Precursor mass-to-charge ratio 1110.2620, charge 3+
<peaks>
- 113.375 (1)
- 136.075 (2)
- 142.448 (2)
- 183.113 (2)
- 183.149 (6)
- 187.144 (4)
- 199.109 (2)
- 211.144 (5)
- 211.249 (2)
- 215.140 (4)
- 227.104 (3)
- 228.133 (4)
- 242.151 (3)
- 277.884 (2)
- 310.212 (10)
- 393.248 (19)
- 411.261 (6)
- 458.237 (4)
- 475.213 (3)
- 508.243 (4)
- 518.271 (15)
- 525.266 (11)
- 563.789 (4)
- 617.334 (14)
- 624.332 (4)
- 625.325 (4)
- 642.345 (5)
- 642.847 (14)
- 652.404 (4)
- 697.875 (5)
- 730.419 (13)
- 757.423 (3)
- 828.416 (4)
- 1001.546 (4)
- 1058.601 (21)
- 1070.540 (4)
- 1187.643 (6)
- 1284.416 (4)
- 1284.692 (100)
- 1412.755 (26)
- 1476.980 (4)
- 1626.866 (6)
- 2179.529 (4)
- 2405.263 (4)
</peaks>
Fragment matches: y4 = 518.271; y5 = 617.334; y6 = 730.419; y10 = 1058.601; y11 = 1187.643; y12 = 1284.692; y12^2 = 642.847; y13 = 1412.755; y15 = 1626.866; b2 = 228.133; b6 = 642.345; b7 = 828.416; y13-H2O^2 = 697.875; b5-H2O = 525.266; b6-H2O = 624.332; b6-NH3 = 625.325; internal PL-CO = 183.149; internal TI-CO = 187.144; internal TP = 199.109; internal PL = 211.144; internal TI = 215.140; internal PE = 227.104; internal IQ = 242.151; internal PLV = 310.212; internal TPLV = 411.261; internal PLVTIQ = 652.404
Rank 1: QVDSIVWTFNTTPLVTIQPEGGTIIVTQNR isolated at M+1
Posterior probability: 90%
Chemical formula: C149H239N39O47 | Species: Homo sapiens | Residues the ladder does not order: Q1-V2, D3-V6, T8-V15, T16-I17, G21-I24, T27-R30

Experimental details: This sample is of Homo sapiens origin. The peptides come from proteins digested with trypsin. Ion dissociation was performed by HCD.